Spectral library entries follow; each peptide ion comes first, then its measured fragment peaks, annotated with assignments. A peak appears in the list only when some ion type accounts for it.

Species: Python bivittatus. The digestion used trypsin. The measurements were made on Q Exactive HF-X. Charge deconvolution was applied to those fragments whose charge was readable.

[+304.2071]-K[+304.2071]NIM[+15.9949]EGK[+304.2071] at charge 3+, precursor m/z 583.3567
[1748.056,841] <precursor>, [1176.723,159] <b5-CH4SO>, [964.644,315] <b3>, [947.549,240] <y6-CH4SO>, [936.649,1000] <a3>, [851.559,410] <b2>
[833.506,143] <y5-CH4SO>, [823.565,221] <a2>, [737.516,228] <b1>, [720.420,497] <y4-CH4SO>, [709.522,150] <a1>, [637.384,306] <y3>
[619.373,113] <y3-H2O>, [508.341,434] <y2>, [451.320,195] <y1>, [305.214,294] <whole tag>
Match probability: 99%